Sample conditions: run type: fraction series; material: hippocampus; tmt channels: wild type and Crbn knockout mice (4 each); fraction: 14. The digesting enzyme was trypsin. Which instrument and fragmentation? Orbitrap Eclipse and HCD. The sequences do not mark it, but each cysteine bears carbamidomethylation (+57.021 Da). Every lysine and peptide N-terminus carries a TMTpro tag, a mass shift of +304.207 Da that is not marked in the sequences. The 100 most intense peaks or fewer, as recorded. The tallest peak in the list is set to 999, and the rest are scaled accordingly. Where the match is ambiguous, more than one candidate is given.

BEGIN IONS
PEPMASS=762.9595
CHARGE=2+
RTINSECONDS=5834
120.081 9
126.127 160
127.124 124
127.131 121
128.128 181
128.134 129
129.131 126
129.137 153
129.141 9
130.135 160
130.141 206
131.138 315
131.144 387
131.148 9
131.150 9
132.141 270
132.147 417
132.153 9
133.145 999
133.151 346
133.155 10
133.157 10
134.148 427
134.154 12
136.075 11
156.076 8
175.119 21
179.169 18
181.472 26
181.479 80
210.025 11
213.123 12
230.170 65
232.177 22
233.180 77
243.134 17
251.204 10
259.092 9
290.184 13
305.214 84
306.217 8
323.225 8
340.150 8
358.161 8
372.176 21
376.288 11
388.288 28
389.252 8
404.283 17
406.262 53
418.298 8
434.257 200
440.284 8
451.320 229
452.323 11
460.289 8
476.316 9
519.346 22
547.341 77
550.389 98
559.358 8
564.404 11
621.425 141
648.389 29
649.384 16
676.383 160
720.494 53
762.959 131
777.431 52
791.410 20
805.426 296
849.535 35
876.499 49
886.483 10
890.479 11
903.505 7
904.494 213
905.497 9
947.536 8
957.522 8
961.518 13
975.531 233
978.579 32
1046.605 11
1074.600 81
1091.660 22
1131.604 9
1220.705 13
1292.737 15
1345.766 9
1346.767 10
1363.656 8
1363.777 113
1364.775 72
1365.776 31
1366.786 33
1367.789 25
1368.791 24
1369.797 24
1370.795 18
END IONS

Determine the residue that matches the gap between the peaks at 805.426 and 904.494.
For a gap of 99.068, the match is valine (V), with residue mass 99.068.

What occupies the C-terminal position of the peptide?
K = lysine.

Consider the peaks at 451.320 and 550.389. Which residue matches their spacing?
For a gap of 99.069, the match is valine (V), with residue mass 99.068.

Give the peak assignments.
451.320 [y1 +K]; 550.389 [y2 +V]; 621.425 [y3 +A]; 720.494 [y4 +V]; 849.535 [y5 +E]; 978.579 [y6 +E]; 1091.660 [y7 +L]; 434.257 [b1 +E]; 547.341 [b2 +L]; 676.383 [b3 +E]; 805.426 [b4 +E]; 904.494 [b5 +V]; 975.531 [b6 +A]; 1074.600 [b7 +V]; 886.483 [b5-18]; 957.522 [b6-18]; 406.262 [a1]; 519.346 [a2]; 648.389 [a3]; 777.431 [a4]; 876.499 [a5]; 947.536 [a6]; 1046.605 [a7]; 762.959 [precursor^2]; 243.134 [int LE]; 259.092 [int EE]; 340.150 [int EEV-18]; 358.161 [int EEV]; 372.176 [int LEE]; 305.214 [cleaved tag]; 126.127 [tag reporter]; 127.124 [tag reporter]; 127.131 [tag reporter]; 128.128 [tag reporter]; 128.134 [tag reporter]; 129.131 [tag reporter]; 129.137 [tag reporter]; 129.141 [tag reporter]; 130.135 [tag reporter]; 130.141 [tag reporter]; 131.138 [tag reporter]; 131.144 [tag reporter]; 131.148 [tag reporter]; 131.150 [tag reporter]; 132.141 [tag reporter]; 132.147 [tag reporter]; 132.153 [tag reporter]; 133.145 [tag reporter]; 133.151 [tag reporter]; 133.155 [tag reporter]; 133.157 [tag reporter]; 134.148 [tag reporter]; 134.154 [tag reporter]; 306.217 [cleaved tag 13C]; 452.323 [y1 13C]; 905.497 [b5 13C]

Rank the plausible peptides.
1. ELEEVAVK	confident, 99%

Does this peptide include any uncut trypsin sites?
No.

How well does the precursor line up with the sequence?
A theoretical m/z of 762.9601 puts the error at -0.8 ppm.

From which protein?
T-complex protein 11-like protein 1 (Tcp11l1, Q8BTG3, Mus musculus), residues 475 to 482.